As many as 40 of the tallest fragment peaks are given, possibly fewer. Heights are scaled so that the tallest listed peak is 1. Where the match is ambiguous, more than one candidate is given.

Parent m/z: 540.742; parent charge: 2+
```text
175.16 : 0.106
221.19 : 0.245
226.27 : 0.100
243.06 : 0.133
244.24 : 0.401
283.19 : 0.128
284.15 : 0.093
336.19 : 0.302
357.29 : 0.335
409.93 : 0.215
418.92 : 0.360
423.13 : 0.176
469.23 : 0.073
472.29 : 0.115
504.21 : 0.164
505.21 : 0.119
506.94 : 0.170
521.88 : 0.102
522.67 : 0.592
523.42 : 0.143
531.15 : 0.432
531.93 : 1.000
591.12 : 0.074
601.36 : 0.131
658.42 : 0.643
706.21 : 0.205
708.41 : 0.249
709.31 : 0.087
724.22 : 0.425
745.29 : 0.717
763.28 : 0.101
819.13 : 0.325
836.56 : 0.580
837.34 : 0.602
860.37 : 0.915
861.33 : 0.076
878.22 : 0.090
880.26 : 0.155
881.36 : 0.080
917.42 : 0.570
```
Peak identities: 244.24 y2 | 357.29 y3 | 472.29 y4 | 601.36 y5 | 658.42 y6 | 745.29 y7 | 860.37 y8 | 917.42 y9 | 221.19 b2 | 336.19 b3 | 423.13 b4 | 724.22 b7 | 837.34 b8 | 226.27 y2-H2O | 591.12 b6-H2O | 706.21 b7-H2O | 531.93 precursor-H2O++ | 861.33 y8 isotope
Proposed peptide: YGDSGEDLPK (secure, 99%)
Mods: none | Formula: C46H69N11O19 | Calculated monoisotopic mass: 1079.4771 Da | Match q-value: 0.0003 | Order not shown by the fragments: P9-K10

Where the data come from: Sample source (organism): Oryza sativa. Sample conditions: material: undifferentiated cultured cells; extract: tryptic digest; fraction: IEF fraction 1. The sample was digested using trypsin. Note that the instrument was LTQ Orbitrap. Fragment masses are of low resolution, good to about 0.5 m/z.